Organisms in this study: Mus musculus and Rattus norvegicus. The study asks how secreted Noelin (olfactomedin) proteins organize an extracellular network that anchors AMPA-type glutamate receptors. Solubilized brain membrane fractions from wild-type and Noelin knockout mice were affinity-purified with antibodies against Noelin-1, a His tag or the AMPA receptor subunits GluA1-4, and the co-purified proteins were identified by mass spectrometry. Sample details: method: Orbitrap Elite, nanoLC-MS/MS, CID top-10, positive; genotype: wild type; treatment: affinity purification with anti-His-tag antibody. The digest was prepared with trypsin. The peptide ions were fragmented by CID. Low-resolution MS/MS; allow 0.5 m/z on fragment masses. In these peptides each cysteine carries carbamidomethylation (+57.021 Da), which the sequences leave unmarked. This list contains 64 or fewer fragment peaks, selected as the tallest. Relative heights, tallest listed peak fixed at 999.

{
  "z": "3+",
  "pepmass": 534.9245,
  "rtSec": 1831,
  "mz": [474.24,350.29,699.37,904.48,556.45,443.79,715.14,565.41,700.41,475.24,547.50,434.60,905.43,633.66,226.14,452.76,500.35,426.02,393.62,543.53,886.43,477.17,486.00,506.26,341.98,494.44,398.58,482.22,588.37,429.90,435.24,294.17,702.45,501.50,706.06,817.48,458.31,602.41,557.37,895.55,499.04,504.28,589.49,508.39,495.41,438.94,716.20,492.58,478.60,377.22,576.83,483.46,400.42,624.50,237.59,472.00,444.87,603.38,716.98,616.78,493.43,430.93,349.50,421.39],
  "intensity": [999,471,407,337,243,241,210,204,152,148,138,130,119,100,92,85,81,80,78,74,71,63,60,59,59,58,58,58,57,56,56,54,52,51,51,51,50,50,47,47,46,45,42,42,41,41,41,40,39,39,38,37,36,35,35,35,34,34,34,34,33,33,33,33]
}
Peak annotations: 377.22 = y3; 474.24 = y4; 602.41 = y5; 699.37 = y6; 350.29 = y6++; 508.39 = y9++; 576.83 = y10++; 633.66 = y11++; 226.14 = b4++; 588.37 = b5; 817.48 = b7; 904.48 = b8; 452.76 = b8++; 565.41 = b10++; 443.79 = b8-H2O++; 556.45 = b10-H2O++; 715.14 = y12++ or b13++; 475.24 = y4 iso1; 700.41 = y6 iso1; 905.43 = b8 iso1
Sequence: SSYLHQTSPQPAMR - 99%
PTMs: none
Formula: C68H107N21O22S
Calculated monoisotopic mass: 1601.7620 Da
Matched intensity: 64%
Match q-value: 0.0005